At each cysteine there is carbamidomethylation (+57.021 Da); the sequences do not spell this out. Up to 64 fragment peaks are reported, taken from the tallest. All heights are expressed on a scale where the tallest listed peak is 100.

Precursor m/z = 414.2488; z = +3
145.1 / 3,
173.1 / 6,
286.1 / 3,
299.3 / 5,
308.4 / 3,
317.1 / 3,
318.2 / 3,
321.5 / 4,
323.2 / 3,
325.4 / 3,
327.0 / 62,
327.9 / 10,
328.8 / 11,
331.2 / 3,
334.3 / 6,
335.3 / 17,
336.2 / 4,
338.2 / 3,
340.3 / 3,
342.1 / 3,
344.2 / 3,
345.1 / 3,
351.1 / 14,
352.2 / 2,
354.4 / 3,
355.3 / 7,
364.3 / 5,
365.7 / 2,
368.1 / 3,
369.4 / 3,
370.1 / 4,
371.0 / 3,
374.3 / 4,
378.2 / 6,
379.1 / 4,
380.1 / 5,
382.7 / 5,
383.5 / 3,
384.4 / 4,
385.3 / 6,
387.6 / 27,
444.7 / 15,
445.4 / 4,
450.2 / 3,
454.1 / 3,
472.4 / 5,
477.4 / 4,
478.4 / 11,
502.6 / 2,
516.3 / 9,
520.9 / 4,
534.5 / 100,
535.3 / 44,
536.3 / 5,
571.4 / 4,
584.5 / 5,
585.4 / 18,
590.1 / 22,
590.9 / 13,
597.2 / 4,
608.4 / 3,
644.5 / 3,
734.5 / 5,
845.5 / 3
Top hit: ATIR[Label:13C(6)]PVFDPSK[Label:2H(4)] - almost certain
Chemical formula: C50[13C]6H87[2H]4N15O16; Theoretical neutral mass: 1239.7221 Da; Cleavages seen: 6 of 10; Protein match: Filamin-C (FLNC, Q14315); Residues: 1147-1157; Observed mass: 1239.725 Da; Residues the ladder does not order: R4-V6, P9-K11
Labelled peaks: a2 at 145.1, b2 at 173.1, b3 at 286.1, y5 2+ at 299.3, y3 at 335.3, y9-H2O 3+ at 351.1, b8-H2O 2+ at 444.7, y4 at 450.2, y8 2+ at 478.4, y9 2+ at 534.5, y10 2+ at 585.4, y5 at 597.2, b6 at 644.5

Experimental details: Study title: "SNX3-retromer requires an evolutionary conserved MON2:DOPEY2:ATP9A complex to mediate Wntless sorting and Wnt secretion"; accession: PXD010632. The sample was sourced from Homo sapiens. Sample details: strain: RPE-1; material: cell lysate; extract: GFP nanotrap immunoprecipitation; silac channels: GFP (light), GFP-SNX3 (medium), GFP-SNX12 (heavy). The digesting enzyme was trypsin. For these measurements the instrument was LTQ Orbitrap Velos and fragmentation was done by CID. Fragments were measured at unit resolution, so match them within 0.5 m/z.